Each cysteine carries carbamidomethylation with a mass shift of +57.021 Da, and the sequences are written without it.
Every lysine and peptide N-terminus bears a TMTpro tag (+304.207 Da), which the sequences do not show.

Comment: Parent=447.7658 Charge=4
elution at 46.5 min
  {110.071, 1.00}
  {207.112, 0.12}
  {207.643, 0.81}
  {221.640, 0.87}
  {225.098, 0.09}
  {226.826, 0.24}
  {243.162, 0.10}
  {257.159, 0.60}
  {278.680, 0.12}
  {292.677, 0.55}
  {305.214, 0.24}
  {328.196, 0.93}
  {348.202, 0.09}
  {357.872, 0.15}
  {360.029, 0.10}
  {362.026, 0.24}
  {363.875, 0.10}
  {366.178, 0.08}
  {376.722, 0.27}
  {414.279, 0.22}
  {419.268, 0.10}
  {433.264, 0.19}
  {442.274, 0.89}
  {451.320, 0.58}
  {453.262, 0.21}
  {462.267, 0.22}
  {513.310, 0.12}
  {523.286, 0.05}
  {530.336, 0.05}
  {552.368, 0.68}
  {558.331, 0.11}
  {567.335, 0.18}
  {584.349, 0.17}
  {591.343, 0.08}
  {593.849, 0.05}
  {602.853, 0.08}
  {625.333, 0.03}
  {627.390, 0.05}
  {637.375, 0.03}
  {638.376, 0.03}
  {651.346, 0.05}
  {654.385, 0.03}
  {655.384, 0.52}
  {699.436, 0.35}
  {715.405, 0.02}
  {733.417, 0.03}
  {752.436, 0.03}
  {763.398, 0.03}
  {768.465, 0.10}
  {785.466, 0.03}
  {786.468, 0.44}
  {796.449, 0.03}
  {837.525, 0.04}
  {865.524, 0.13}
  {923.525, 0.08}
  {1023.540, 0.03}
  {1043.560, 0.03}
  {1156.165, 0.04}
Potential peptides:
1) HAAAPLHSFTK (99%)
Monoisotopic mass: 1787.0339 Da; Precursor mass error: +0.1 ppm
Marked peaks:
110.071,Imm-H
221.640,b1++
225.098,internal HS
257.159,b2++
292.677,b3++
305.214,whole tag
328.196,b4++
348.202,internal PLH
363.875,b8+++
376.722,b5++
414.279,a1
433.264,b6++
442.274,b1
451.320,y1
453.262,y5-H2O++
462.267,y5++
513.310,b2
552.368,y2
558.331,y7-H2O++
567.335,y7++
584.349,b3
593.849,y8-H2O++
602.853,y8++
627.390,a4
637.375,b4-H2O
638.376,y9++
655.384,b4
699.436,y3
752.436,b5
786.468,y4
837.525,a6
865.524,b6
923.525,y5

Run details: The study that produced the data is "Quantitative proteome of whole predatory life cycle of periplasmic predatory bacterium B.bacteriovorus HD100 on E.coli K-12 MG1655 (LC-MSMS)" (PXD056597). This sample is of Bdellovibrio bacteriovorus HD100 origin. Recorded for this sample: strain: HD100 and K-12 MG1655; material: cell pellet; genotype: wild type; medium: Ca/HEPES buffer. Peptides were produced with trypsin as the protease. The instrument in this experiment was Orbitrap Fusion Lumos.